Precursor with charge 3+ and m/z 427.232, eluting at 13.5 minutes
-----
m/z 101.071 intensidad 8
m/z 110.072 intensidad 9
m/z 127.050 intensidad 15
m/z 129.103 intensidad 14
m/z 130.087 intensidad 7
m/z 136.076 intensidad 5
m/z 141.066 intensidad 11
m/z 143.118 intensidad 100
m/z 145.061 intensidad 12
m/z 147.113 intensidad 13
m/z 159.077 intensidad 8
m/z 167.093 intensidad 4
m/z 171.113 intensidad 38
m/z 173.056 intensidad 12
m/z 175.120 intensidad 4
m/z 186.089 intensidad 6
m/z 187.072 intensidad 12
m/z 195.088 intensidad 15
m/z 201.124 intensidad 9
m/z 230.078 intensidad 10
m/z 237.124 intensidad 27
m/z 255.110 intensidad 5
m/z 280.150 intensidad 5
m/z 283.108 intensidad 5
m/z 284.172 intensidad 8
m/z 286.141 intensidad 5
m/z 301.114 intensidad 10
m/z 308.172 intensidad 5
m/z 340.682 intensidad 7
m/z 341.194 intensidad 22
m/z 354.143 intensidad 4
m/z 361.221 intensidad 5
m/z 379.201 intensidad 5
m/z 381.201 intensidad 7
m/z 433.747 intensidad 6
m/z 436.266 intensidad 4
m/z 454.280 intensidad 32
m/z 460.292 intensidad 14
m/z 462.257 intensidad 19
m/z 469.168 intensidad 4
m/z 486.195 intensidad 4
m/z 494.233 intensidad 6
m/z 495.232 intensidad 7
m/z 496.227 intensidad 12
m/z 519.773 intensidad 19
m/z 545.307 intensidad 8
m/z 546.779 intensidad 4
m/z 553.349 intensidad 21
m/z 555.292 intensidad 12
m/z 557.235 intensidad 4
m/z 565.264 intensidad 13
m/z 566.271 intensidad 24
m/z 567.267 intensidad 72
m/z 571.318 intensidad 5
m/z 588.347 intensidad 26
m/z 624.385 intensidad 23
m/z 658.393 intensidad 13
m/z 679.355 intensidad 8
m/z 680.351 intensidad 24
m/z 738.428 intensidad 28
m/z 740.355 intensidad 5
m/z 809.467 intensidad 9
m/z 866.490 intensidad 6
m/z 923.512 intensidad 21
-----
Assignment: AVADGGANAVLGHK
Confidence: 99%
Alternatives: none
Explained intensity: 58%
Bond coverage: 12 of 13
Protein match: 2-amino-3,7-dideoxy-D-threo-hept-6-ulosonate synthase (aroA', Q6LZE3)
Organism: Methanococcus maripaludis
Precursor neutral mass: 1278.674 Da
Specificity: one end was not made by the enzyme
Residues the ladder does not order: A1-V2
Fragment annotation: y1 (147.113), y2 (284.172), y3 (341.194), y4 (454.280), y5 (553.349), y6 (624.385), y7 (738.428), y8 (809.467), y9 (866.490), y9++ (433.747), y10 (923.512), y10++ (462.257), y11++ (519.773), y12++ (555.292), b2 (171.113), y1-H2O (129.103), y1-NH3 (130.087), y4-H2O (436.266), y12-NH3++ (546.779), a2 (143.118), DG-CO internal (145.061), AD-CO internal (159.077), GH-CO internal (167.093), DG internal (173.056), AN internal (186.089), AD internal (187.072), GH internal (195.088), DGG internal (230.078), VAD internal (286.141), ADGG internal (301.114), LGH internal (308.172), imm. H (110.072)

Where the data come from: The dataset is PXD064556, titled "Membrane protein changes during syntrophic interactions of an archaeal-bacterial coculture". Organisms in this study: Nitratidesulfovibrio vulgaris str. Hildenborough and Methanococcus maripaludis S2. Experimental condition: treatment: monoculture; material: whole cells; medium: CCMA medium, anaerobic, 37 °C; time: stationary phase. The protease used was trypsin. Peptides were fragmented with HCD and the spectra were recorded on Orbitrap Exploris 480.